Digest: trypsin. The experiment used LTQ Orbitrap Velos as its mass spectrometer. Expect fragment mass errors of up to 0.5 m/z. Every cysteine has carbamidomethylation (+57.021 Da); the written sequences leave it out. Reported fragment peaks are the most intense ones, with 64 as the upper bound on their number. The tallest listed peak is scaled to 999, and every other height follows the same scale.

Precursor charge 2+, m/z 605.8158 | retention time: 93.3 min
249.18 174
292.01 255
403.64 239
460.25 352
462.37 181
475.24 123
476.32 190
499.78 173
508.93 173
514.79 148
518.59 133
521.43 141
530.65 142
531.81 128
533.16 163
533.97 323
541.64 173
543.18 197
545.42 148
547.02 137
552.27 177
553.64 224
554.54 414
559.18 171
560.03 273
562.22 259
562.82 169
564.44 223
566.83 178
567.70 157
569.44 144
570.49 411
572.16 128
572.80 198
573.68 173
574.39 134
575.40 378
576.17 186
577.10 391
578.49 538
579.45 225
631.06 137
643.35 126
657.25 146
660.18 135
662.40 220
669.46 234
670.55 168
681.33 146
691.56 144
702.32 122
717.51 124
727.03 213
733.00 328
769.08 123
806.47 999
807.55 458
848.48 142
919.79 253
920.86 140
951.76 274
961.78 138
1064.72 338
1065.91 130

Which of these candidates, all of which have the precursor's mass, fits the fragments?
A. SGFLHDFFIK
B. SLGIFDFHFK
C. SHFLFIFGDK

A = SGFLHDFFIK.

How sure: 0.99
Annotation:
* 554.54 = y_4
* 669.46 = y_5
* 806.47 = y_6
* 919.79 = y_7
* 460.25 = y_7(2+)
* 533.97 = y_8(2+)
* 951.76 = b_8
* 1064.72 = b_9
* 807.55 = y_6 13C
* 920.86 = y_7 13C
* 1065.91 = b_9 13C